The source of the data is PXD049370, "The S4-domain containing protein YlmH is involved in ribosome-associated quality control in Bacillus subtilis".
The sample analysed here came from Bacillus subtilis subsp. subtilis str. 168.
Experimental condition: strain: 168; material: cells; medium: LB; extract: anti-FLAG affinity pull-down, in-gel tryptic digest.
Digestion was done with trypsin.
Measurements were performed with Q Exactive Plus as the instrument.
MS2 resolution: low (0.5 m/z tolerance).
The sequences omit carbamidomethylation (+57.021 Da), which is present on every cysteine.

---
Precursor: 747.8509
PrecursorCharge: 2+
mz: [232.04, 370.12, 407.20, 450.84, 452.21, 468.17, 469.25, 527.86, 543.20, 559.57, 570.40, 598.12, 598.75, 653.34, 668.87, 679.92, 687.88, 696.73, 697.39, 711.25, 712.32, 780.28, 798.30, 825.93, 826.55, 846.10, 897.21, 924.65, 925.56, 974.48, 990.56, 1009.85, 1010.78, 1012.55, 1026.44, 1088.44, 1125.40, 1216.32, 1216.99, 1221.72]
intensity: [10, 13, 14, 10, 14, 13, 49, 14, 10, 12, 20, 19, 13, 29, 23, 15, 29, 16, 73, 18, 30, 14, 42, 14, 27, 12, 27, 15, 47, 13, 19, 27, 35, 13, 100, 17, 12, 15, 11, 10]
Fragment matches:
407.20: y4
798.30: y7 +EVY
897.21: y8 +V
1026.44: y9 +E
1125.40: y10 +V
370.12: b4
469.25: b5 +V
598.12: b6 +E
697.39: b7 +V
826.55: b8 +E
925.56: b9 +V
1088.44: b10 +Y
780.28: y7-18
452.21: b5-17
570.40: y5 or a6
Assignment: GNPTVEVEVYTETG
Match confidence: almost certain
Modifications: none; Theoretical neutral mass: 1493.6886 Da; Precursor mass error: -0.9 ppm; Explained intensity: 53%; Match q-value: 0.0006; Source protein: Enolase (eno, P37869); Organism: Bacillus subtilis; Observed mass: 1493.687 Da; Cleavage: one end was not made by the enzyme